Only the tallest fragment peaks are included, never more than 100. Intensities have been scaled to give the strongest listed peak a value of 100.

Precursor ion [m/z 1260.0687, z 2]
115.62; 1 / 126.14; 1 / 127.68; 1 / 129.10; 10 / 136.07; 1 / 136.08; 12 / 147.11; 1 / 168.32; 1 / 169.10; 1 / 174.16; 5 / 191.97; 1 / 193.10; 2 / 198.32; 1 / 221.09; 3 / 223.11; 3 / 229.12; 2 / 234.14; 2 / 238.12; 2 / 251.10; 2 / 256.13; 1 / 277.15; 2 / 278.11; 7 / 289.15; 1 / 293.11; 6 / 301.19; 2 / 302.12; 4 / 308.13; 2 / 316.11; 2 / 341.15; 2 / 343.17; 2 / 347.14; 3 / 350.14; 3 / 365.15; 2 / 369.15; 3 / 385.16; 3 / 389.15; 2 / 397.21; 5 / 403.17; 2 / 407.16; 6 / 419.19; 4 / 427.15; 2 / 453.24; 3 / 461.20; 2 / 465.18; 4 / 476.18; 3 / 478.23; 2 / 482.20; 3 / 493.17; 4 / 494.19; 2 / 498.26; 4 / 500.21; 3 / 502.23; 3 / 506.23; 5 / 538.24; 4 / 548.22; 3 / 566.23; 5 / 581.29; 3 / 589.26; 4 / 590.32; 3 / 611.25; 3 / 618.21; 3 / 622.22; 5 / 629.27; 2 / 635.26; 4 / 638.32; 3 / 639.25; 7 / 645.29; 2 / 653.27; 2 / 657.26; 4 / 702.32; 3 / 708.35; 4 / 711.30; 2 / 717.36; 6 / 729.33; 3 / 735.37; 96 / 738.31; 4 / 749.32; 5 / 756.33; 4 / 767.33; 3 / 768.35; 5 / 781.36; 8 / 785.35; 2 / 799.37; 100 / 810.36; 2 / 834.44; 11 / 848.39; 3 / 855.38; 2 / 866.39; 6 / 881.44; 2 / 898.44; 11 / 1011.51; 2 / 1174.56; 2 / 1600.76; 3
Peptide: SYGGYEVVGGSSDSYLVPGM[+15.9949]TYSK
Estimated confidence: 95%
PTMs: oxidation on M20
Molecular formula: C111H163N25O40S
Bond coverage: 15 of 23
Source protein: Corneodesmosin (CDSN, Q15517)
Order not fixed by the main ion series: S1-Y2, Y5-E6, G9-Y15
Identified fragments:
129.10 y1-H2O
136.08 imm(Y)
147.11 y1
223.11 a2
234.14 y2
251.10 b2
278.11 internal YGG
302.12 internal PGM[+15.9949]
308.13 b3
347.14 b4-H2O
350.14 internal GYE
365.15 b4
397.21 y3
403.17 internal PGM[+15.9949]T
407.16 internal GGYE
498.26 y4
566.23 internal PGM[+15.9949]TY
638.32 y6-CH4SO
639.25 b6-H2O
645.29 y5
657.26 b6
702.32 y6
735.37 y7-CH4SO
738.31 b7-H2O
756.33 b7
781.36 y7-H2O
799.37 y7
834.44 y8-CH4SO
855.38 b8
898.44 y8
1011.51 y9
1600.76 y16-CH4SO

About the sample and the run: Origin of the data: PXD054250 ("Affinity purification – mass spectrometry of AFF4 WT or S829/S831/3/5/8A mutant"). The sample derives from Homo sapiens. The digest was prepared with trypsin. Instrument for these spectra: Orbitrap Fusion Lumos. Multiply charged fragments may be listed at their singly charged m/z, since the data were charge-deconvoluted.